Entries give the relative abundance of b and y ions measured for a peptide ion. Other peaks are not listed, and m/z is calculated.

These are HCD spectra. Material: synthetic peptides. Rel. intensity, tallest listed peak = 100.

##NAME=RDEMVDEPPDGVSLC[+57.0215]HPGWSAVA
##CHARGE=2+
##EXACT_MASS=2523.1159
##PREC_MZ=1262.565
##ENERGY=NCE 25
# Product m/z|rel. int.|ion
272.135|11|b2
401.178|5|b3
533.272|2|y5
631.287|9|b5
687.346|85|y7
746.314|100|b6
824.405|11|y8
825.391|6|y16^2
875.356|82|b7
919.396|7|b16^2
972.409|5|b8
984.436|9|y9
996.433|11|b18^2
1069.462|3|b9
1089.473|18|b19^2
1132.989|12|b20^2
1168.507|18|b21^2
1184.489|70|b10
1184.515|70|y22^2
1218.041|56|b22^2
1241.510|4|b11
1340.642|42|y13
1427.611|3|b13
1540.695|7|b14
1552.721|3|y15
1649.774|28|y16
1700.725|9|b15
1778.817|20|y17
1837.784|28|b16

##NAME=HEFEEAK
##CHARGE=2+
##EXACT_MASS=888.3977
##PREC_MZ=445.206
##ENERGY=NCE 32
# Product m/z|rel. int.|ion
147.113|100|y1
218.150|97|y2
267.109|87|b2
347.193|20|y3
414.177|9|b3
476.235|7|y4
543.220|40|b4
623.304|37|y5
672.262|48|b5
743.299|18|b6
752.346|42|y6

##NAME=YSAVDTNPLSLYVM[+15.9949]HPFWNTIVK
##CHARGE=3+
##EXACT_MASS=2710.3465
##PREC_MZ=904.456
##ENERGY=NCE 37
# Product m/z|rel. int.|ion
147.113|36|y1
246.181|55|y2
251.103|62|b2
322.140|42|b3
359.265|10|y3
460.313|14|y4
536.235|8|b5
574.356|27|y5
694.363|5|y11^2
760.435|22|y6
775.895|7|y12^2
875.953|9|y14^2
907.504|11|y7
981.021|12|y16^2
1004.556|100|y8
1141.615|25|y9
1288.651|14|y10
1387.719|12|y11
1550.782|16|y12

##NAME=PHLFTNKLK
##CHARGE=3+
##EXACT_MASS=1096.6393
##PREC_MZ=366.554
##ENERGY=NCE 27
# Product m/z|rel. int.|ion
147.113|37|y1
194.650|5|y3^2
235.119|100|b2
260.197|23|y2
348.203|29|b3
388.292|11|y3
432.271|11|y7^2
495.271|15|b4
500.801|37|y8^2
502.335|18|y4
596.319|8|b5
603.382|31|y5
750.451|28|y6

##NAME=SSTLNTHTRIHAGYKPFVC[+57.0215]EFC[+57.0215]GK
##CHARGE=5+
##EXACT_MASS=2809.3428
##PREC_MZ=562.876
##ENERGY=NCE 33
# Product m/z|rel. int.|ion
147.113|45|y1
175.071|68|b2
204.134|38|y2
256.120|5|y4^2
364.165|48|y3
400.657|14|y6^2
450.191|5|y7^2
511.233|52|y4
572.252|50|y9^2
636.299|12|y10^2
640.276|27|y5
690.673|33|y17^3
736.359|36|y18^3
770.042|34|y19^3
781.860|23|y13^2
800.307|100|y6
808.056|54|y20^3
899.375|39|y7
1046.443|21|y8
1143.496|67|y9

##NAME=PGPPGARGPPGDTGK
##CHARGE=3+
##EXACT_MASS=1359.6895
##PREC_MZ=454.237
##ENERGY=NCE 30
# Product m/z|rel. int.|ion
147.113|6|y1
155.081|27|b2
204.134|3|y2
252.134|4|b3
305.182|21|y3
420.209|2|y4
477.230|3|y5
506.762|5|y11^2
528.765|11|b12^2
555.289|58|y12^2
603.815|55|y13^2
607.799|2|b14^2
632.326|100|y14^2
1109.570|3|y12